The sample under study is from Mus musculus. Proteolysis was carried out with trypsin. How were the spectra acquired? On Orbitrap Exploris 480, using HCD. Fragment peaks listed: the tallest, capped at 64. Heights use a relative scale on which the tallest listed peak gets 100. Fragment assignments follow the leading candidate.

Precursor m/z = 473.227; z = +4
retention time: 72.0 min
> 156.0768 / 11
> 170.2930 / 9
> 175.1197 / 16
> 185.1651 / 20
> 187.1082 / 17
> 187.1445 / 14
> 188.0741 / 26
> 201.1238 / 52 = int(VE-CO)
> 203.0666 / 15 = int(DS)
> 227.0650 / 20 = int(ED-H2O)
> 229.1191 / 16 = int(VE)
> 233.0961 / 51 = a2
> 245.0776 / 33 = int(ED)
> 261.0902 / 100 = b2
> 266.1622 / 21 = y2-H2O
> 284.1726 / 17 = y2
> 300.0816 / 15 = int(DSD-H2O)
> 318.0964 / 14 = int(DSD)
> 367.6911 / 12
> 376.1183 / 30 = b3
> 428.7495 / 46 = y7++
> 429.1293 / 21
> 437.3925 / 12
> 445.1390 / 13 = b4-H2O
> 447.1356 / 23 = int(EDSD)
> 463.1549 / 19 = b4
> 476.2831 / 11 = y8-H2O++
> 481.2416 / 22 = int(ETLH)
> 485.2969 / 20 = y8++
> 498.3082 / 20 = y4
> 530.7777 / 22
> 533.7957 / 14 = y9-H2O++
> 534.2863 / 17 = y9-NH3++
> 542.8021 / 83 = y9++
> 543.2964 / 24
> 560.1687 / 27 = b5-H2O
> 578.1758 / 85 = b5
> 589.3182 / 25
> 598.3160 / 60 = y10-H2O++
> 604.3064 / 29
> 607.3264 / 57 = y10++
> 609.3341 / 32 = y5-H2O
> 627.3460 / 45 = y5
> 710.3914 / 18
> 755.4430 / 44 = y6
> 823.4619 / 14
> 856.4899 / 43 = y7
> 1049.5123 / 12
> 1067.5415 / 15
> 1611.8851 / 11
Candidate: MEDSDVEDLTKETLHK - almost certain
PTMs: none; Explained intensity: 76%; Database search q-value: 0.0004; Protein's organism: Mus musculus; Observed mass: 1888.879 Da; Specificity: one end was not made by the enzyme; Order not shown by the fragments: M1-E2, T13-L14, H15-K16